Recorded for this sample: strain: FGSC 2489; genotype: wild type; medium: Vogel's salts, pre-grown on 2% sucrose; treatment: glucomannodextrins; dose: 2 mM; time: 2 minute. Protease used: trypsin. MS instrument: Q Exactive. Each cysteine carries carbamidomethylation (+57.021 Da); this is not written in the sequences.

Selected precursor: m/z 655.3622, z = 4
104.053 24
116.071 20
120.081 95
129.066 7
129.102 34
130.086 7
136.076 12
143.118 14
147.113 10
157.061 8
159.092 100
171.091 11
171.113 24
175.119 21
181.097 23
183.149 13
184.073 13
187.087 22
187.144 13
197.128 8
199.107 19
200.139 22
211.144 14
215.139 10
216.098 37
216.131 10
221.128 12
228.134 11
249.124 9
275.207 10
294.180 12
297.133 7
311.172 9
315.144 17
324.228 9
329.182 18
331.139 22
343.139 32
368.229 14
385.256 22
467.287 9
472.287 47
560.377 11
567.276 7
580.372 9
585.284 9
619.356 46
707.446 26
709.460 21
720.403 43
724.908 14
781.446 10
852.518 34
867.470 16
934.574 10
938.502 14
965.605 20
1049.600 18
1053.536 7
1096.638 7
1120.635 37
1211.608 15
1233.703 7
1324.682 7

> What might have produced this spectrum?
  GLSKPLLE[+14.0157]LMPTLGTDAFTFSPIR, probability 90%

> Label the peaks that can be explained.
{"104.053": "imm. M", "120.081": "imm. F", "143.118": "a2", "171.113": "b2", "175.119": "y1", "181.097": "int PT-H2O", "183.149": "int PL-CO", "187.144": "int TL-CO", "197.128": "int TL-H2O", "199.107": "int PT", "211.144": "int PL", "215.139": "int TL", "221.128": "int FT-CO", "228.134": "y4-NH3++", "249.124": "int FT", "324.228": "int PLL", "368.229": "b4-H2O", "385.256": "y3", "467.287": "int PLLE[+14.0157]", "472.287": "y4", "580.372": "int PLLE[+14.0157]L", "585.284": "int PTLGTD", "619.356": "y5", "709.460": "b7", "720.403": "y6", "852.518": "b8", "867.470": "y7", "938.502": "y8", "965.605": "b9", "1053.536": "y9", "1096.638": "b10", "1211.608": "y11", "1324.682": "y12"}